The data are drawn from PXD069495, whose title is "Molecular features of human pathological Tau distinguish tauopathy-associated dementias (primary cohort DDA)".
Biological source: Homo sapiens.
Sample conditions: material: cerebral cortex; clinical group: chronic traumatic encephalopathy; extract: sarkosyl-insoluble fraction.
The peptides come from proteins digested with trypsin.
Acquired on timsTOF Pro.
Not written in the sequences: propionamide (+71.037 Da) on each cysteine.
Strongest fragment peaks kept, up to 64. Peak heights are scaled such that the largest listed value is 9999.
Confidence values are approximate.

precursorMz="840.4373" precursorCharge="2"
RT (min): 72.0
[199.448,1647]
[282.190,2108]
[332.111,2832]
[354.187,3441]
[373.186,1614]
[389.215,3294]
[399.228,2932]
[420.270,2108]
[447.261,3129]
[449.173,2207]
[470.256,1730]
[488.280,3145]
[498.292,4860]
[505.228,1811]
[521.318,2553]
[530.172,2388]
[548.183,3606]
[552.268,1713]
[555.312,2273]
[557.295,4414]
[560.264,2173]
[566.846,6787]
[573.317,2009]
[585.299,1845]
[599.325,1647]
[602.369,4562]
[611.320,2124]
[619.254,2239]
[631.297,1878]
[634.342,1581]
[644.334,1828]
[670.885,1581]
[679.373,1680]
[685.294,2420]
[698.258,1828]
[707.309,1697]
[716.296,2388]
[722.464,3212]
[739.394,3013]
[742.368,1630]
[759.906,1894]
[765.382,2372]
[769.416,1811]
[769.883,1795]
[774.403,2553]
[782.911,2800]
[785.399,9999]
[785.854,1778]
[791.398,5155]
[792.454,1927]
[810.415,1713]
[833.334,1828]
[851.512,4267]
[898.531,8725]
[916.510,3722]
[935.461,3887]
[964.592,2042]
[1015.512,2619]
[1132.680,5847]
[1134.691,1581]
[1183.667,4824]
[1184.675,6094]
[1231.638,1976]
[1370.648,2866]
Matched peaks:
566.846 y10 2+
1132.680 y10
851.512 y7
548.183 b5
722.464 y6
739.394 y13 2+
332.111 b3
782.911 y14 2+
521.318 y4-NH3
774.403 y14-NH3 2+
530.172 b5-H2O
964.592 y8
631.297 b12-H2O 2+
698.258 b7-H2O
Proposed peptide: DSEESPAIEAIHLLR (confidence 0.99)
Explained intensity: 25%
Backbone bonds with an ion: 7 of 14
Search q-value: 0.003
Protein match: Delta-aminolevulinic acid dehydratase (ALAD, P13716)
Protein positions: 95-109
Measured neutral mass: 1678.860 Da
Residues whose order the peaks leave open: E4-S5, P6-A7, A10-R15